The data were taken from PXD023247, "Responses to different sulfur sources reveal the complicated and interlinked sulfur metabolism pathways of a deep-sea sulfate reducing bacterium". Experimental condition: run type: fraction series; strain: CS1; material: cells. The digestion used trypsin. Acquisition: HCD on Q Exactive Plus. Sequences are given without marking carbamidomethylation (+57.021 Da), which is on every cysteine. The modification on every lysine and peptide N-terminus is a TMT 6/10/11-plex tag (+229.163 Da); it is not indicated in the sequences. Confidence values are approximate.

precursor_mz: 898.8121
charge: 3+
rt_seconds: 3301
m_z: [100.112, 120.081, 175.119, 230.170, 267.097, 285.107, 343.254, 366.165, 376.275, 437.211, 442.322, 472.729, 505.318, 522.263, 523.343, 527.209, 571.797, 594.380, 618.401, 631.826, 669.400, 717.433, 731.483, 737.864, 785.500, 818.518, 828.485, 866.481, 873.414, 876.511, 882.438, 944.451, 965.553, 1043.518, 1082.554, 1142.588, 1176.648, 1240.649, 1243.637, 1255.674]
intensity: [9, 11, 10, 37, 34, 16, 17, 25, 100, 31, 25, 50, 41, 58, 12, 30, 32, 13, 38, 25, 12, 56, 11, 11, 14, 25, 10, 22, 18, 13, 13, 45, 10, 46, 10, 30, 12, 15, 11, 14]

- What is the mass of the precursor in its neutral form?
  The expression (m/z − 1.00728) × 3 evaluates to 2693.414 Da.

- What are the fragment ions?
  376.275 y1 | 505.318 y2 | 618.401 y3 | 731.483 y4 | 818.518 y5 | 965.553 y6 | 1240.649 y9 | 873.414 b6 | 944.451 b7 | 1043.518 b8 | 1142.588 b9 | 1255.674 b10 | 1176.648 y9-64 | 230.170 whole tag

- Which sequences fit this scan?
  AVDENDAVVLAQGSMM(ox)SLLEK
Reliability: fairly high
Lower-ranked matches: AVDENDAVVLAQGSM(ox)MSLLEK [very low]

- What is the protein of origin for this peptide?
  Asp/Glu/hydantoin racemase (DQK91_05245, A0A6P1ZKF1), residues 179 to 199.

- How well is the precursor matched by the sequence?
  Referenced to the computed m/z of 898.8080, the error is +4.6 ppm.

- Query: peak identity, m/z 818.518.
  The identity of the m/z 818.518 peak is y5: the last 5 residues (SLLEK), charge 1+.